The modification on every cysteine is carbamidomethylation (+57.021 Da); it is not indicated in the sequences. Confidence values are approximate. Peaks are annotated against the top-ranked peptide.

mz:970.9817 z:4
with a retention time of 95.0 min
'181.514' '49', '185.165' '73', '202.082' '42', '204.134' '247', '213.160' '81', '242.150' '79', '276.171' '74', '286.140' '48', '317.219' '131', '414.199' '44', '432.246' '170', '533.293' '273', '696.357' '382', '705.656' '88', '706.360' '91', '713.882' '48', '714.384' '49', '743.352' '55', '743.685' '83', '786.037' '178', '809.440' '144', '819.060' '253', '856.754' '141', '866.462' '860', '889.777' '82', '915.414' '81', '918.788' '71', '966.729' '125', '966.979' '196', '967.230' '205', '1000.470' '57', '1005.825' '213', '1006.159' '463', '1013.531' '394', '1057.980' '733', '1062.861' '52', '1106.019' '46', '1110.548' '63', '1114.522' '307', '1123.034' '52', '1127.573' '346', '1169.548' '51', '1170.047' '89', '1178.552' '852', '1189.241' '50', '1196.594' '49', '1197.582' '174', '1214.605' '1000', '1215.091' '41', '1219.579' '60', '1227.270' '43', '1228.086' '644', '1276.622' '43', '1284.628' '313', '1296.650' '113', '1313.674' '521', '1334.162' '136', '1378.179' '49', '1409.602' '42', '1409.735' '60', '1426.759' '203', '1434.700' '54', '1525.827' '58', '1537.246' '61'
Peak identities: 185.165 is internal VL-CO, 202.082 is internal SN, 204.134 is y2, 213.160 is internal VL, 242.150 is internal LQ, 276.171 is b2, 286.140 is internal IGD, 317.219 is y3, 414.199 is internal GDLQ, 432.246 is y4, 533.293 is y5, 696.357 is y6, 705.656 is b18^3+, 706.360 is b6, 713.882 is y13^2+, 714.384 is y13^2+ iso1, 743.352 is b19^3+, 743.685 is b19^3+ iso1, 786.037 is b20^3+, 809.440 is y7, 819.060 is b21^3+, 856.754 is b22^3+, 866.462 is y8, 889.777 is b23^3+, 915.414 is b15^2+, 918.788 is b24^3+, 966.729 is p-NH3^4+, 966.979 is p-NH3^4+ iso1, 967.230 is p-NH3^4+ iso2, 1000.470 is b17^2+, 1005.825 is b26^3+, 1006.159 is b26^3+ iso1, 1013.531 is y9, 1057.980 is b18^2+, 1106.019 is b19-NH3^2+, 1110.548 is y10-NH3, 1114.522 is b19^2+, 1127.573 is y10, 1169.548 is b20-H2O^2+, 1170.047 is b20-NH3^2+, 1178.552 is b20^2+, 1196.594 is y11-H2O, 1197.582 is y11-NH3, 1214.605 is y11, 1219.579 is b21-NH3^2+, 1228.086 is b21^2+, 1284.628 is b22^2+, 1296.650 is y12-NH3, 1313.674 is y12, 1334.162 is b23^2+, 1409.735 is y13-NH3, 1426.759 is y13, 1434.700 is b25^2+, 1525.827 is y14
Candidates, best first:
* FKGEMITEQDMFRDTIGDLQVLVSNFGLYTDLGK [0.99]
Elemental formula: C173H270N42O55S2
Calculated monoisotopic mass: 3879.9063 Da
Precursor mass error: -2.2 ppm
Bond coverage: 19 of 33
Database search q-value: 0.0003
Protein match: Uncharacterized protein (CHLRE_09g392282v5, A0A2K3DE97)
Residues: 840-873
Order taken from the database: F1-K2, G3-I6, T7-T15, I16-G17, G33-K34

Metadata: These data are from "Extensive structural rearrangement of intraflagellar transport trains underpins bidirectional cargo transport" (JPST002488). This one is from Chlamydomonas reinhardtii. Recorded for this sample: strain: CC-4422 (dhc1b-3, mt+); genotype: dhc1b-3 temperature-sensitive dynein-2 heavy chain mutant; material: cilia; treatment: 34 °C for 10 hours, in situ DSSO cross-linking; medium: Tris-acetate-phosphate (TAP); extract: DSSO cross-linked peptides, size exclusion chromatography fraction; fraction: SEC B2. Digestion protease: trypsin. MS instrument: Orbitrap Eclipse.